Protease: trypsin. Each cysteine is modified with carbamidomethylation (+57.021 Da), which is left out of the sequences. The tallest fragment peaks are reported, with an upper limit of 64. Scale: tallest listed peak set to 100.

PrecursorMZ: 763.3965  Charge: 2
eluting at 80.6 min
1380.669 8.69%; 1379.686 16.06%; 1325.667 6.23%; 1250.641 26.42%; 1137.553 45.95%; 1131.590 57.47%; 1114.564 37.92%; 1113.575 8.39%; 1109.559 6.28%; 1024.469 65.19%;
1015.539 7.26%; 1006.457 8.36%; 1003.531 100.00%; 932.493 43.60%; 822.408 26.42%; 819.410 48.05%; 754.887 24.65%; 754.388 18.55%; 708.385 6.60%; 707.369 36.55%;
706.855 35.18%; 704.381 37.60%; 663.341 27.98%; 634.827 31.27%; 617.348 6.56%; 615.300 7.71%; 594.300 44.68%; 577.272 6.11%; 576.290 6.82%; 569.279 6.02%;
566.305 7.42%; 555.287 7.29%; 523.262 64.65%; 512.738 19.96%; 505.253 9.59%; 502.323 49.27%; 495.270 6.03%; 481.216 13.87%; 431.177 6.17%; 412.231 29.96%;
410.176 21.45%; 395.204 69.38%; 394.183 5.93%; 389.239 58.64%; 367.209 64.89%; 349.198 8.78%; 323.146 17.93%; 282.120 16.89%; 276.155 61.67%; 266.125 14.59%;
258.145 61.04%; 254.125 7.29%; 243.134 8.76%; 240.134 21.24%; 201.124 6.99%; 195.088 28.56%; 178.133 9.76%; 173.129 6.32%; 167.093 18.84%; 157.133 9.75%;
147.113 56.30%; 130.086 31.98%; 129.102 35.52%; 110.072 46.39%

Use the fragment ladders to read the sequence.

Precursor neutral mass is 1524.778 Da (m/z 763.3965, charge state 2+).

y ladder, starting at 19.018 for water plus a proton, read from the C-terminus:
y1 147.113: +128.095 = K
y2 276.155: +129.042 = E
y3 389.239: +113.084 = L/I
y4 502.323: +113.084 = L/I
y5 617.348: +115.025 = D
y6 704.381: +87.033 = S
y7 819.410: +115.029 = D
y8 932.493: +113.083 = L/I
y9 1003.531: +71.038 = A
y10 1131.590: +128.059 = Q
y12 1325.667: +194.077 = a gap that could be G + H
From the end of the y ladder to the whole peptide (MH+): 200.12 = a gap that could be L/I + S, or T + V

For the b series, read from the N-terminus and start from a proton (1.007):
b2 201.124: +200.117 = a gap that could be L/I + S, or T + V
b3 258.145: +57.021 = G
b4 395.204: +137.059 = H
b5 523.262: +128.058 = Q
b6 594.300: +71.038 = A
b8 822.408: +228.108 = a gap that could be D + L/I, or E + V, or M + P
b10 1024.469: +202.061 = a gap that could be A + M, or D + S
b11 1137.553: +113.084 = L/I
b12 1250.641: +113.088 = L/I
b13 1379.686: +129.045 = E
What is left from the last b ion to MH+ less water: 128.09 = K

Putting the steps together: <200.117>GHQALDSDLLEK. This is not a full sequence. I and L are not distinguished.

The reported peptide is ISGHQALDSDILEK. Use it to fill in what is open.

IS accounts for the 200.117 gap (calc. 200.116).
Whole peptide: calculated 1524.778 Da, measured 1524.778.

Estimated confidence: very strong, 99%
Assignments: {"y1": 147.113, "y2": 276.155, "y3": 389.239, "y4": 502.323, "y5": 617.348, "y6": 704.381, "y7": 819.410, "y8": 932.493, "y9": 1003.531, "y10": 1131.590, "y11^2": 634.827, "y12": 1325.667, "y12^2": 663.341, "y13^2": 706.855, "b2": 201.124, "b3": 258.145, "b4": 395.204, "b5": 523.262, "b6": 594.300, "b8": 822.408, "b10": 1024.469, "b10^2": 512.738, "b11": 1137.553, "b11^2": 569.279, "b12": 1250.641, "b13": 1379.686, "y1-H2O": 129.102, "y1-NH3": 130.086, "y10-H2O": 1113.575, "y10-NH3": 1114.564, "b3-H2O": 240.134, "b5-H2O": 505.253, "b6-H2O": 576.290, "b6-NH3": 577.272, "b10-H2O": 1006.457, "a2": 173.129, "a4": 367.209, "a5": 495.270, "a6": 566.305, "a11": 1109.559, "precursor-H2O^2": 754.388, "precursor-NH3^2": 754.887, "internal-GH-CO": 167.093, "internal-GH": 195.088, "internal-LE": 243.134, "internal-HQ": 266.125, "internal-SGH": 282.120, "internal-GHQ": 323.146, "internal-GHQA": 394.183, "internal-SGHQ": 410.176, "internal-LDSD": 431.177, "immonium H": 110.072}